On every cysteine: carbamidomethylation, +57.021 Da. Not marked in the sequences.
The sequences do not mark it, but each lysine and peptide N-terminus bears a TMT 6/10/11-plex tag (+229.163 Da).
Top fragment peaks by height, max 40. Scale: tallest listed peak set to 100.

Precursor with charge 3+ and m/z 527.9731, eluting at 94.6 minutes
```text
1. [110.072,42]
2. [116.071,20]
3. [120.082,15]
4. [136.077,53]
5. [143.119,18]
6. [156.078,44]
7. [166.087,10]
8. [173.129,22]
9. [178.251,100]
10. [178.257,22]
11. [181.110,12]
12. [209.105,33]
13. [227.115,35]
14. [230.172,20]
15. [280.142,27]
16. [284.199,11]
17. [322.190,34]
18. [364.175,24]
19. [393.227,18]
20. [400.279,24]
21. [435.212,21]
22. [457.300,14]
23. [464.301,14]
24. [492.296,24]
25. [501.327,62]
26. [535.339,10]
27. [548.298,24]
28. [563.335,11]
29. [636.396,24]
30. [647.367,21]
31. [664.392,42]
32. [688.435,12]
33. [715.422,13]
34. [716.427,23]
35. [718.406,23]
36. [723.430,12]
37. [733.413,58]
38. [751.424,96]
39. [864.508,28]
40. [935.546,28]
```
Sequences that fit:
  IGTYSLAVLAHAH, 99%
Molecular formula: C70[13C]4H117N18[15N]O19; Monoisotopic mass: 1580.8878 Da; Error: +6.1 ppm; Intensity explained: 70%; Bonds covered: 11 of 12; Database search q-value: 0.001; Measured neutral mass: 1580.897 Da
Assignments:
110.072 Imm-H
136.077 Imm-Y
156.078 y1
209.105 y2-H2O
227.115 y2
230.172 intact tag
280.142 int AHA
284.199 int LAV
322.190 int LAH
364.175 y3
393.227 int LAHA
400.279 b2
435.212 y4
501.327 b3
548.298 y5
636.396 a4
647.367 y6
664.392 b4
718.406 y7
723.430 a5
733.413 b5-H2O
751.424 b5
864.508 b6
935.546 b7

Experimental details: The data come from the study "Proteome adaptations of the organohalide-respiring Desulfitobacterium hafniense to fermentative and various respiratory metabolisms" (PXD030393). Sample species: Desulfitobacterium hafniense DCB-2. Sample conditions: strain: DCB-2; material: cells; extract: OFF-Gel peptide fraction; fraction: 10. For digestion, trypsin was used. The fragmentation method was HCD, and the measurements were made on Orbitrap Fusion Lumos.